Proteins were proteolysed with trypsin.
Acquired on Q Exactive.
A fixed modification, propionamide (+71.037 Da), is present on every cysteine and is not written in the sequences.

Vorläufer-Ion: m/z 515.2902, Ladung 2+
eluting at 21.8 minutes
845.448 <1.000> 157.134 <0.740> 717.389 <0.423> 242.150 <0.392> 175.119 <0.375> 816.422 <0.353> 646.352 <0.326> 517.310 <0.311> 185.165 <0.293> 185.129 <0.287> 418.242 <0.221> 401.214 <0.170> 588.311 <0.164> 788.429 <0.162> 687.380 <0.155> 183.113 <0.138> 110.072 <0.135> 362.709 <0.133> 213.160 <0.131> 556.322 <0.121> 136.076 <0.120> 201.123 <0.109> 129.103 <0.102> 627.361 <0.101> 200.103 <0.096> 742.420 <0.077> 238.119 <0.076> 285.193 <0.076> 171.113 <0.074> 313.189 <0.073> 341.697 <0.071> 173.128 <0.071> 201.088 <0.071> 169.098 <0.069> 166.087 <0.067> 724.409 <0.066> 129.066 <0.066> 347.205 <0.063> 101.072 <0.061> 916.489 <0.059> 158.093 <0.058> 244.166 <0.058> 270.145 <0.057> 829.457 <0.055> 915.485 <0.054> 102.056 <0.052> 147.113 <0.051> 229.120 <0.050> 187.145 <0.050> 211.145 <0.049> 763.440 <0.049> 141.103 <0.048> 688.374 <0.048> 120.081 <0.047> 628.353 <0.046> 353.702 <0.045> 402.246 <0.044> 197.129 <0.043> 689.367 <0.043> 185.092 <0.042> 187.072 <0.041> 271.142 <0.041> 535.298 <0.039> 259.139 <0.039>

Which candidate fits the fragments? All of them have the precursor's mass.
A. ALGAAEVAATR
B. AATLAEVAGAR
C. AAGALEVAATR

A.

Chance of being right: 99%
Labelled peaks: 101.07 GA-CO internal, 102.06 imm. E, 129.07 GA internal, 157.13 a2, 158.09 y1-NH3, 171.11 LG internal, 175.12 y1, 185.13 b2, 200.10 GAA internal, 201.09 AE internal, 201.12 EV-CO internal, 229.12 EV internal, 242.15 b3, 259.14 y2-NH3, 285.19 a4, 313.19 b4, 347.21 y3, 401.21 y4-NH3, 418.24 y4, 517.31 y5, 646.35 y6, 717.39 y7, 788.43 y8, 845.45 y9